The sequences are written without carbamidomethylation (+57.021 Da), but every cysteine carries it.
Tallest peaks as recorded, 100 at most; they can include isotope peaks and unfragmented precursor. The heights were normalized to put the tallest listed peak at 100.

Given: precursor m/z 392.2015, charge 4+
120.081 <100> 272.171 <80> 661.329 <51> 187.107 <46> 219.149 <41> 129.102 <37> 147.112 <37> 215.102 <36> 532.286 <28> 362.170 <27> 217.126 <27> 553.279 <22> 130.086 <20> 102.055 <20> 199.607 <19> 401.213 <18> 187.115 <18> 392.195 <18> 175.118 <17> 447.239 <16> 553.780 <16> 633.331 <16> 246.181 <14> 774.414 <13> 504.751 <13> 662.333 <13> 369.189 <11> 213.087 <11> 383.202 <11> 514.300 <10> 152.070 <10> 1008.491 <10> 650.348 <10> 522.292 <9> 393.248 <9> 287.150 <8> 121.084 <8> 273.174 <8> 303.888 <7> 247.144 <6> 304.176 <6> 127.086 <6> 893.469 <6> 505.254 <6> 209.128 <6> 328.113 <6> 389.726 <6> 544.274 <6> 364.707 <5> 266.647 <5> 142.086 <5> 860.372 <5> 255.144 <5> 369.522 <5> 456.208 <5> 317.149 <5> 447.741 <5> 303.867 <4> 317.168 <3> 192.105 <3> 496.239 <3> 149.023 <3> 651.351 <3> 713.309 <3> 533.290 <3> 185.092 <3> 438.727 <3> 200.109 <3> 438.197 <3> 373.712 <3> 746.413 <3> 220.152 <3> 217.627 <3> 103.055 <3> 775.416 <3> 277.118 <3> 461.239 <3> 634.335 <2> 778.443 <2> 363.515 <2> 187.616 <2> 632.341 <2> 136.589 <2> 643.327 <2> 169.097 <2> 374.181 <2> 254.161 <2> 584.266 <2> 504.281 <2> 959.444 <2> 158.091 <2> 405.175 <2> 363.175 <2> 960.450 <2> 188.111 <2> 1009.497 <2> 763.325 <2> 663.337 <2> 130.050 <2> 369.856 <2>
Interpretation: DVFVPDDKQEFVK (0.99)
Chemical formula: C72H108N16O23; Monoisotopic mass: 1564.7773 Da; Bonds covered: 10 of 12; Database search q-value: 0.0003; From protein: Myosin-7 (MYH7, P12883); Residues: 36-48; Species: Homo sapiens
Explained peaks: Imm-E at 102.06 | Imm-F at 120.08 | Imm-F isotope at 121.08 | y1-H2O at 129.10 | y1-NH3 at 130.09 | y1 at 147.11 | PD-CO internal at 185.09 | a2 at 187.11 | a2 isotope at 188.11 | PD internal at 213.09 | b2 at 215.10 | VF-CO internal at 219.15 | VF-CO internal isotope at 220.15 | y2 at 246.18 | VF internal at 247.14 | EF internal at 277.12 | y5-NH3(2+) at 317.17 | PDD internal at 328.11 | b3 at 362.17 | b3 isotope at 363.18 | y9(3+) at 369.19 | y9(3+) isotope at 369.52 | y9(3+) 2nd isotope at 369.86 | y6(2+) at 389.73 | QEF internal at 405.18 | y7-NH3(2+) at 438.73 | y7(2+) at 447.24 | y7(2+) isotope at 447.74 | PDDK internal at 456.21 | b4 at 461.24 | y8-NH3(2+) at 496.24 | y4-H2O at 504.28 | y8(2+) at 504.75 | y8(2+) isotope at 505.25 | y4 at 522.29 | y9-H2O(2+) at 544.27 | y9(2+) at 553.28 | y9(2+) isotope at 553.78 | PDDKQ internal at 584.27 | y5-H2O at 632.34 | y5 at 650.35 | y5 isotope at 651.35 | PDDKQE internal at 713.31 | y6 at 778.44 | y7 at 893.47 | y8 at 1008.49 | y8 isotope at 1009.50
Probably mixed in: FRIDELEPR (3+), giving y1 at 175.12 | y2 at 272.17 | b2 at 304.18 | y3 at 401.21 | y4 at 514.30 | b4 at 532.29 | b5 at 661.33 | b6 at 774.41

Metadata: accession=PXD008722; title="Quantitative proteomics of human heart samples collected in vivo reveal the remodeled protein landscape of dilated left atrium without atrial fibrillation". In terms of species, the sample is from Homo sapiens. Experimental condition: material: right atrium biopsy; clinical group: mitral valve regurgitation; fraction: 8. The proteins had been digested by trypsin. Peptides were fragmented with HCD and the spectra were recorded on Q Exactive.